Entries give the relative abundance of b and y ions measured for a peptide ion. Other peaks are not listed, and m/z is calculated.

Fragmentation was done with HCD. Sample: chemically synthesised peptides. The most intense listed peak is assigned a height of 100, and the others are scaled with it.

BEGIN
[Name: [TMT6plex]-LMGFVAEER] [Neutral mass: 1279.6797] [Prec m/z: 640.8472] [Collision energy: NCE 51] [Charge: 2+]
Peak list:
* 175.119 / 100 <y1+>
* 302.158 / 14 <y5++>
* 304.162 / 64 <y2+>
* 343.254 / 65 <b1+>
* 404.203 / 8 <y7++>
* 433.204 / 4 <y3+>
* 474.295 / 41 <b2+>
* 504.241 / 6 <y4+>
* 531.316 / 92 <b3+>
* 603.310 / 3 <y5+>
* 678.385 / 49 <b4+>
* 777.453 / 7 <b5+>
* 807.400 / 3 <y7+>
* 938.440 / 3 <y8+>
END

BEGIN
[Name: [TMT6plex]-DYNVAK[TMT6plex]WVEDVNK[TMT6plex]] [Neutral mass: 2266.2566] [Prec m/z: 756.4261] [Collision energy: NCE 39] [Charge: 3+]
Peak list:
* 345.197 / 79 <b1+>
* 376.276 / 63 <y1+>
* 490.319 / 61 <y2+>
* 508.260 / 24 <b2+>
* 575.337 / 100 <b6++>
* 589.387 / 81 <y3+>
* 622.303 / 57 <b3+>
* 668.377 / 46 <b7++>
* 704.414 / 50 <y4+>
* 717.911 / 36 <b8++>
* 721.372 / 36 <b4+>
* 738.435 / 13 <y8++>
* 773.953 / 17 <y9++>
* 782.432 / 20 <b9++>
* 792.409 / 32 <b5+>
* 823.488 / 9 <y10++>
* 833.457 / 46 <y5+>
* 839.946 / 75 <b10++>
* 880.509 / 5 <y11++>
* 889.480 / 7 <b11++>
* 932.525 / 32 <y6+>
* 946.501 / 10 <b12++>
* 962.041 / 12 <y12++>
* 1118.604 / 22 <y7+>
* 1149.667 / 7 <b6+>
END

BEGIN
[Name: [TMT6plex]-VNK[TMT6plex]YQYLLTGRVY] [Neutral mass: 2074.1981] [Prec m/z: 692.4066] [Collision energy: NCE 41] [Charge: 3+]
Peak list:
* 182.081 / 13 <y1+>
* 281.150 / 8 <y2+>
* 329.239 / 38 <b1+>
* 400.773 / 28 <b3++>
* 437.251 / 4 <y3+>
* 443.282 / 19 <b2+>
* 482.305 / 33 <b4++>
* 494.272 / 16 <y4+>
* 546.334 / 100 <b5++>
* 595.320 / 19 <y5+>
* 627.866 / 85 <b6++>
* 684.408 / 56 <b7++>
* 708.404 / 27 <y6+>
* 740.950 / 19 <b8++>
* 791.474 / 4 <b9++>
* 816.969 / 4 <y11++>
* 819.985 / 8 <b10++>
* 821.488 / 28 <y7+>
* 873.991 / 13 <y12++>
* 984.551 / 20 <y8+>
* 1091.661 / 4 <b5+>
* 1112.610 / 14 <y9+>
* 1254.725 / 3 <b6+>
* 1275.673 / 9 <y10+>
END

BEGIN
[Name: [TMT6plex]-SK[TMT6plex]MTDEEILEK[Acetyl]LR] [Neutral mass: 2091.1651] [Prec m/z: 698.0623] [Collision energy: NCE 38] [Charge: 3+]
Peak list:
* 175.119 / 59 <y1+>
* 288.203 / 8 <y2+>
* 317.202 / 11 <b1+>
* 337.734 / 9 <b2++>
* 403.254 / 10 <b3++>
* 453.778 / 9 <b4++>
* 458.309 / 32 <y3+>
* 511.291 / 99 <b5++>
* 575.813 / 28 <b6++>
* 587.351 / 15 <y4+>
* 640.334 / 100 <b7++>
* 696.876 / 61 <b8++>
* 700.435 / 36 <y5+>
* 753.418 / 28 <b9++>
* 813.519 / 20 <y6+>
* 817.939 / 28 <b10++>
* 888.492 / 7 <y12++>
* 902.992 / 6 <b11++>
* 942.562 / 18 <y7+>
* 959.534 / 13 <b12++>
* 1021.575 / 5 <b5+>
* 1071.604 / 35 <y8+>
* 1186.631 / 8 <y9+>
* 1279.660 / 6 <b7+>
* 1287.679 / 7 <y10+>
END